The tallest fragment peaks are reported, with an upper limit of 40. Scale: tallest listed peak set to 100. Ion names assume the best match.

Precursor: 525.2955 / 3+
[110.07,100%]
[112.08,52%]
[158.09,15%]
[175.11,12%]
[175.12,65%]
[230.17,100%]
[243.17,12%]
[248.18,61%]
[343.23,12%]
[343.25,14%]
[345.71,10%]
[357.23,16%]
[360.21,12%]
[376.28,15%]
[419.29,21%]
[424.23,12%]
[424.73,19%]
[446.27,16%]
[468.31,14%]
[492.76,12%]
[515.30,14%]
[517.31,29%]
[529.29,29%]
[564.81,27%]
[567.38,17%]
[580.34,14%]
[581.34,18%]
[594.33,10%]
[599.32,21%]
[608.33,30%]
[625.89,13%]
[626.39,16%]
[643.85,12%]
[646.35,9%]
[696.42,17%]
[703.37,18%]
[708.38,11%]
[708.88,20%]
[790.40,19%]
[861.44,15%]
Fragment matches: 175.12 (y1 +R); 446.27 (y4 +SAL); 517.31 (y5 +A); 646.35 (y6 +E); 703.37 (y7 +G); 790.40 (y8 +S); 861.44 (y9 +A); 243.17 (b2++ +[+229.1629]-VR); 357.23 (b4++ +VE); 529.29 (b8++); 564.81 (b9++ +A); 608.33 (b10++ +S); 643.85 (b11++ +A); 158.09 (y1-NH3); 468.31 (b2-NH3); 567.38 (b3-NH3); 696.42 (b4-NH3); 599.32 (b10-H2O++); 230.17 (tag ion)
Peptide call: [+229.1629]-VRVEASGEASALR - confident
Intensity explained: 51%; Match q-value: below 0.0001; Protein: Obscurin (OBSCN, A0A9L0SKN7); Protein's organism: Equus caballus; Order not shown by the fragments: V1-R2, V3-E4

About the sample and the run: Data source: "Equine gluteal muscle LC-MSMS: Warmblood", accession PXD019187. Source species: Equus caballus. The study asks which molecular changes drive myofibrillar myopathy (MFM) in Warmblood horses. Gluteus medius biopsies from 5 MFM and 4 control Warmblood horses were profiled by TMT10 quantitative proteomics alongside a separate mRNA-seq dataset. Sample details: strain: Warmblood; material: gluteus medius muscle; mixed groups: myofibrillar myopathy and control horses in one TMT10 set; extract: RIPA buffer protein extract, tryptic peptides. Protease: trypsin. Spectrometer: Q Exactive HF.